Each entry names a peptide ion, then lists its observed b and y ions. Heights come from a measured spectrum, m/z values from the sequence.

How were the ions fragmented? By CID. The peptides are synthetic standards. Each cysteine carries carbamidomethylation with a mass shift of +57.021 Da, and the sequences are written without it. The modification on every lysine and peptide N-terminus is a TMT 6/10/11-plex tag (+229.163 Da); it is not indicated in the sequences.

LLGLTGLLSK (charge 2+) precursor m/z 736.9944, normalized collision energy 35
(343.254,71%)[b1] (376.276,35%)[y1] (424.276,1%)[y6 2+] (456.338,58%)[b2] (463.308,68%)[y2]
(480.818,2%)[y7 2+] (509.329,1%)[y8 2+] (513.360,66%)[b3] (565.871,2%)[y9 2+] (576.392,64%)[y3]
(626.444,71%)[b4] (689.476,24%)[y4] (727.492,70%)[b5] (746.497,63%)[y5] (784.513,33%)[b6]
(847.545,96%)[y6] (897.597,60%)[b7] (960.629,25%)[y7] (1010.681,41%)[b8] (1017.651,100%)[y8]
(1097.713,20%)[b9] (1130.735,76%)[y9]

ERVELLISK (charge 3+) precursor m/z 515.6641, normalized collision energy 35
(258.161,11%)[b2 2+] (288.700,2%)[y3 2+] (307.695,4%)[b3 2+] (359.213,4%)[b1] (372.216,62%)[b4 2+]
(376.276,21%)[y1] (428.758,30%)[b5 2+] (463.308,100%)[y2] (485.300,70%)[b6 2+] (541.842,45%)[b7 2+]
(576.392,53%)[y3] (585.358,9%)[b8 2+] (593.890,22%)[y8 2+] (689.476,17%)[y4] (743.425,3%)[b4]
(802.560,17%)[y5] (856.509,6%)[b5] (931.603,1%)[y6] (969.593,11%)[b6] (1030.671,2%)[y7]
(1082.677,4%)[b7] (1169.709,1%)[b8]

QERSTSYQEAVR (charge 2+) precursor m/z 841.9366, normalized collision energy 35
(274.187,2%)[y2] (345.224,28%)[y3] (358.229,14%)[b1] (459.746,6%)[b6 2+] (474.267,3%)[y4]
(487.271,29%)[b2] (541.277,4%)[b7 2+] (598.805,36%)[y10 2+] (602.326,9%)[y5] (605.307,15%)[b8 2+]
(643.372,16%)[b3] (663.326,8%)[y11 2+] (669.828,50%)[b9 2+] (705.347,100%)[b10 2+] (730.405,4%)[b4]
(754.881,79%)[b11 2+] (765.389,24%)[y6] (831.452,2%)[b5] (852.421,10%)[y7] (918.484,10%)[b6]
(953.469,13%)[y8] (1040.501,41%)[y9] (1081.548,7%)[b7] (1196.602,13%)[y10] (1209.606,9%)[b8]
(1325.644,1%)[y11] (1338.649,39%)[b9] (1409.686,10%)[b10] (1508.754,38%)[b11]

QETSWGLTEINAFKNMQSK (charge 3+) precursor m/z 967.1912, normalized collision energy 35
(358.229,7%)[b1] (376.276,18%)[y1] (463.308,7%)[y2] (487.271,11%)[b2] (588.319,10%)[b3]
(591.366,6%)[y3] (597.357,6%)[y6 2+] (670.892,8%)[y7 2+] (675.351,11%)[b4] (706.410,8%)[y8 2+]
(722.407,6%)[y4] (763.432,7%)[y9 2+] (819.974,15%)[y10 2+] (836.450,18%)[y5] (861.430,13%)[b5]
(884.495,12%)[y11 2+] (918.452,16%)[b6] (935.019,100%)[y12 2+] (991.561,5%)[y13 2+] (1020.072,23%)[y14 2+]
(1031.536,10%)[b7] (1032.562,21%)[b14 2+] (1089.583,11%)[b15 2+] (1113.111,19%)[y15 2+] (1132.584,6%)[b8]
(1155.104,10%)[b16 2+] (1156.627,11%)[y16 2+] (1193.708,6%)[y6] (1207.151,15%)[y17 2+] (1219.133,6%)[b17 2+]
(1261.626,17%)[b9] (1262.649,16%)[b18 2+] (1271.672,18%)[y18 2+] (1340.776,6%)[y7] (1374.710,6%)[b10]
(1411.813,6%)[y8] (1488.753,3%)[b11] (1525.856,5%)[y9] (1559.790,4%)[b12] (1638.940,2%)[y10]
(1706.859,2%)[b13] (1869.030,1%)[y12]

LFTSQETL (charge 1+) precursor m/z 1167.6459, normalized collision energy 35
(343.254,5%)[b1] (490.323,16%)[b2] (591.370,20%)[b3] (678.402,18%)[b4] (806.461,36%)[b5]
(825.399,3%)[y7] (935.504,100%)[b6] (1036.551,71%)[b7]

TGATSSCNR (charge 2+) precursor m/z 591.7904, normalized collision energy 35
(175.119,19%)[y1] (268.616,1%)[y4 2+] (289.162,3%)[y2] (331.218,31%)[b1] (362.656,2%)[y6 2+]
(388.239,18%)[b2] (398.174,4%)[y7 2+] (449.193,8%)[y3] (459.276,54%)[b3] (536.225,11%)[y4]
(560.324,82%)[b4] (623.257,28%)[y5] (647.356,39%)[b5] (724.304,41%)[y6] (734.388,47%)[b6]
(795.341,18%)[y7] (852.363,100%)[y8] (894.419,25%)[b7] (1008.462,65%)[b8]

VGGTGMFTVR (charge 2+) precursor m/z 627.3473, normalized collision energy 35
(274.187,3%)[y2] (329.239,31%)[b1] (375.235,8%)[y3] (386.260,10%)[b2] (443.282,6%)[b3]
(463.232,7%)[y9 2+] (522.303,8%)[y4] (544.329,17%)[b4] (601.351,21%)[b5] (653.344,3%)[y5]
(710.365,11%)[y6] (732.391,42%)[b6] (811.413,7%)[y7] (868.435,17%)[y8] (879.460,42%)[b7]
(925.456,100%)[y9] (980.507,29%)[b8] (1079.576,27%)[b9]

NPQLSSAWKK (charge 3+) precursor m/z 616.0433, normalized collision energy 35
(188.642,2%)[y1 2+] (344.213,44%)[b1] (367.270,4%)[y2 2+] (376.276,21%)[y1] (441.266,1%)[b2]
(460.310,17%)[y3 2+] (495.829,11%)[y4 2+] (539.345,11%)[y5 2+] (569.324,10%)[b3] (582.861,26%)[y6 2+]
(639.403,11%)[y7 2+] (682.409,7%)[b4] (703.432,6%)[y8 2+] (733.534,7%)[y2] (735.927,12%)[b9 2+]
(751.958,100%)[y9 2+] (769.441,5%)[b5] (856.473,3%)[b6] (919.613,7%)[y3] (927.510,5%)[b7]
(990.650,3%)[y4] (1077.682,3%)[y5] (1113.589,2%)[b8] (1164.714,4%)[y6] (1277.798,2%)[y7]

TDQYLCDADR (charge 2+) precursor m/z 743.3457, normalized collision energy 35
(290.146,1%)[y2] (331.218,10%)[b1] (361.183,62%)[y3] (446.245,90%)[b2] (476.210,5%)[y4]
(574.303,26%)[b3] (636.241,10%)[y5] (737.367,2%)[b4] (749.325,5%)[y6] (850.451,37%)[b5]
(912.388,13%)[y7] (1010.481,12%)[b6] (1040.447,56%)[y8] (1125.508,100%)[b7] (1155.474,16%)[y9]
(1196.546,8%)[b8] (1311.572,60%)[b9]

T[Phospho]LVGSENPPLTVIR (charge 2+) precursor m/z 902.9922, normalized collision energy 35
(288.203,3%)[y2] (387.271,7%)[y3] (398.258,3%)[y7 2+] (411.184,12%)[b1] (455.279,4%)[y8 2+]
(488.319,19%)[y4] (519.801,3%)[y9 2+] (524.268,8%)[b2] (563.317,6%)[y10 2+] (601.403,3%)[y5]
(623.337,27%)[b3] (641.362,16%)[y12 2+] (680.358,16%)[b4] (698.456,27%)[y6] (767.390,22%)[b5]
(795.509,100%)[y7] (896.433,3%)[b6] (909.552,23%)[y8] (1010.476,50%)[b7] (1038.594,11%)[y9]
(1107.528,15%)[b8] (1125.626,17%)[y10] (1182.648,72%)[y11] (1281.716,33%)[y12] (1317.665,18%)[b10]
(1394.800,40%)[y13] (1630.865,11%)[b13]